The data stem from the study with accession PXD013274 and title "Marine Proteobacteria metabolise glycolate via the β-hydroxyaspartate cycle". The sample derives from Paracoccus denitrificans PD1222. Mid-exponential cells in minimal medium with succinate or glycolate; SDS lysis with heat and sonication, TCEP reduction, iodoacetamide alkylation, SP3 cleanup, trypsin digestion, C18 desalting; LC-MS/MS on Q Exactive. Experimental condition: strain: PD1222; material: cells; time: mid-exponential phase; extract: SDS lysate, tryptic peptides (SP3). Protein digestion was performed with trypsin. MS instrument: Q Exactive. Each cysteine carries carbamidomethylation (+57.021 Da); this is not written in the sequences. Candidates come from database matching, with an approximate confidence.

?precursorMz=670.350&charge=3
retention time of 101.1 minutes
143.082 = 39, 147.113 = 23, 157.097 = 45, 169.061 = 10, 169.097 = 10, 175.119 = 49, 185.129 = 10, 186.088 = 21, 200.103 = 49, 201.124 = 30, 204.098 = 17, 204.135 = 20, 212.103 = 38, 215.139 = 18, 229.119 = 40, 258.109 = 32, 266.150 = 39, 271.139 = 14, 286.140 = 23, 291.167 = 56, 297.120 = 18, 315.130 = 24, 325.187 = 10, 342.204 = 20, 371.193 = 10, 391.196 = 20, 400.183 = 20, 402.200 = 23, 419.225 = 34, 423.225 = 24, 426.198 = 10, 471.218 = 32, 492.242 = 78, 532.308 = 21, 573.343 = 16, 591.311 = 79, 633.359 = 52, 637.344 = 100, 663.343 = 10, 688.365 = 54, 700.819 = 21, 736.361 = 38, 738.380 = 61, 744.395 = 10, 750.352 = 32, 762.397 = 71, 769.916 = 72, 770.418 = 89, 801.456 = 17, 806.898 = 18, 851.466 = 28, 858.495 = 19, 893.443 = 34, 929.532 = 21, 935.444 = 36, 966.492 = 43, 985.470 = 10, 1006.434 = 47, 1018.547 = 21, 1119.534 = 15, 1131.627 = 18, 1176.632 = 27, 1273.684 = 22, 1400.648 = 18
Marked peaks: y1 +R = 175.119; y3 +TD = 391.196; y4 +T = 492.242; y5 +V = 591.311; y6 +F = 738.380; y7 +L = 851.466; y8 +D = 966.492; y10 +PI = 1176.632; y11 +P = 1273.684; y11++ = 637.344; y14++ +PPA = 769.916; b2 +GV = 157.097; b3 +E = 286.140; b5 +GQ = 471.218; b8 +PPA = 736.361; PPA internal = 266.150; EGQ-H2O internal = 297.120; EGQ internal = 315.130; IDL internal = 342.204; PPID internal = 423.225; PPAPPI internal = 573.343; y14++ isotope = 770.418
Leading candidate: GVEGQPPAPPIDLFVTTDR [confident]
Molecular formula: C90H141N23O29
Intensity explained: 47%
Backbone bonds with an ion: 12 of 18
Taxon: Paracoccus denitrificans
Neutral mass: 2008.028 Da
Order not fixed by the main ion series: G1-V2, G4-Q5, P6-A8, P10-I11, T17-D18